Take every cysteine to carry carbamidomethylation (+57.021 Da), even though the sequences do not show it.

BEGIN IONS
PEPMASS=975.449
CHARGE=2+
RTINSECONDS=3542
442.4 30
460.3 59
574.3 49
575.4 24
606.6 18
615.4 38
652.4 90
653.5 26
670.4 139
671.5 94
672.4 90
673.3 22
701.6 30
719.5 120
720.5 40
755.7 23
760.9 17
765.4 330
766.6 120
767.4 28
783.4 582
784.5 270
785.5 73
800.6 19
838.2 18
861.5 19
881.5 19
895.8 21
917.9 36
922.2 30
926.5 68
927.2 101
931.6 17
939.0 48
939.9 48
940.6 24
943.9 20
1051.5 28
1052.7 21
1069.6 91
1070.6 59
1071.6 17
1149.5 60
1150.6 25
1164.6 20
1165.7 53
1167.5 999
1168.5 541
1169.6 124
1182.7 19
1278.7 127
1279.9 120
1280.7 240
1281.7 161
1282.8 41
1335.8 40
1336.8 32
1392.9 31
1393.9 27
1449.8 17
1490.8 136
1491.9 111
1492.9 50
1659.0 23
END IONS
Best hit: M[Oxidation]GSPAPLLPGDLLGGGSDS[Phospho]I
Confidence in the match: tentative, 50%
Close rivals: M[Oxidation]GSPAPLLPGDLLGGGS[Phospho]DSI (tentative, 45%)
Localization is not certain.
Protein: Trinucleotide repeat-containing gene 6B protein (TNRC6B, Q9UPQ9)
Neutral mass: 1948.883 Da
Peaks accounted for (top candidate): [(615.4, "y6"), (1167.5, "y12"), (1280.7, "y13"), (1490.8, "y15"), (1659.0, "y17"), (670.4, "b7"), (783.4, "b8"), (1165.7, "b12"), (1278.7, "b13"), (1335.8, "b14"), (1449.8, "b16"), (574.3, "y7-H3PO4"), (800.6, "y9-H3PO4"), (1069.6, "y12-H3PO4"), (1149.5, "y12-H2O"), (1182.7, "y13-H3PO4"), (442.4, "b5-H2O"), (652.4, "b7-H2O"), (765.4, "b8-H2O"), (755.7, "a8"), (575.4, "y7-H3PO4 isotope"), (653.5, "b7-H2O isotope"), (766.6, "b8-H2O isotope"), (784.5, "b8 isotope"), (1150.6, "y12-H2O isotope"), (1168.5, "y12 isotope"), (1281.7, "y13 isotope"), (1336.8, "b14 isotope"), (1491.9, "y15 isotope")]

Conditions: Organism of origin: Homo sapiens. The study identifies direct substrates of the tyrosine phosphatase SHP2 (PTPN11) by combining three phosphoproteomic experiments in SHP2-knockout HEK293 cells re-expressing wild-type or substrate-trapping (C459S/D425A) SHP2 after EGF stimulation. The experiments are pull-down of the trapping mutant complex, global phosphotyrosine profiling, and an in vitro dephosphorylation assay of vanadate-released trapped substrates. DOK1 pull-downs were used for validation. Sample details: strain: HEK293 SHP2 knockout; material: cells; genotype: SHP2 C459S/D425A substrate-trapping mutant; treatment: EGF. Cleavage enzyme: trypsin. Which instrument and fragmentation? LTQ Orbitrap Velos and CID. Expect fragment mass errors of up to 0.5 m/z.